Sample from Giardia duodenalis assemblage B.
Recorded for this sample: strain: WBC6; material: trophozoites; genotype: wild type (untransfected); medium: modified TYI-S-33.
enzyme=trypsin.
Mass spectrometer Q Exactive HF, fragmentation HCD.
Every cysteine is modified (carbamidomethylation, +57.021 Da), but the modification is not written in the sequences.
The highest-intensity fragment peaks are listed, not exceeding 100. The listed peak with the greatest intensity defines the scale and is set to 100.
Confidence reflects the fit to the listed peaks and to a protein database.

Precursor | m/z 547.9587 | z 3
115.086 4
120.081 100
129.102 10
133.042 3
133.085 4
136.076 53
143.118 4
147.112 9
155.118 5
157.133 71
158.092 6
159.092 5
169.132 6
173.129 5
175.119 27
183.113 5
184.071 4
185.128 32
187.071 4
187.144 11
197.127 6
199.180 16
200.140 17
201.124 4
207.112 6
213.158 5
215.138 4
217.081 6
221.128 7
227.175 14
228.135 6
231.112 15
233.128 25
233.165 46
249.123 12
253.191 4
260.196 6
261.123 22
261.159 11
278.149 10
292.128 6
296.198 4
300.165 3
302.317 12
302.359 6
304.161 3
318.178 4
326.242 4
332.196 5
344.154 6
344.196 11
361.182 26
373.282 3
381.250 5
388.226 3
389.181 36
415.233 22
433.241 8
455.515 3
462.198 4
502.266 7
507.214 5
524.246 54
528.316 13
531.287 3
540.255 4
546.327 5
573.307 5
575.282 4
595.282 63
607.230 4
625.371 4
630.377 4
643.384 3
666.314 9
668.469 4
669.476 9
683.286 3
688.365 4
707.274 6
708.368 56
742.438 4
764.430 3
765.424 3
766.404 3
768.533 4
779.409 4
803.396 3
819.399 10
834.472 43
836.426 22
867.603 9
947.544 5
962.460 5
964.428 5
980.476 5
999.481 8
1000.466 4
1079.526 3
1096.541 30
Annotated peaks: 120.081 (imm F) | 136.076 (imm Y) | 157.133 (a2) | 158.092 (y1-NH3) | 175.119 (y1) | 185.128 (b2) | 187.071 (int(GE)) | 187.144 (int(TI-CO)) | 197.127 (int(TI-H2O)) | 215.138 (int(TI)) | 221.128 (int(FT-CO)) | 231.112 (int(FT-H2O)) | 233.128 (int(PY-CO)) | 233.165 (int(LF-CO)) | 249.123 (int(FT)) | 261.123 (int(PY)) | 261.159 (int(LF)) | 292.128 (int(YQ)) | 304.161 (y2) | 332.196 (b3) | 344.154 (y3-NH3) | 361.182 (y3) | 389.181 (int(PYQ)) | 415.233 (b4-H2O) | 433.241 (b4) | 502.266 (int(IPYQ)) | 507.214 (y4-NH3) | 524.246 (y4) | 528.316 (b5-H2O) | 540.255 (y9-NH3(2+)) | 546.327 (b5) | 595.282 (y5) | 625.371 (b6-H2O) | 643.384 (b6) | 708.368 (y6) | 819.399 (y7-NH3) | 836.426 (y7) | 999.481 (y8) | 1096.541 (y9)
Best match: ALFTIPYQLAYGER, 0.99
Theoretical neutral mass: 1640.8562 Da
From protein: peptidylprolyl isomerase (QR46_2388, A0A132NU45)
Position in protein: 75-88
Protein's organism: Giardia duodenalis
Order taken from the database: A1-L2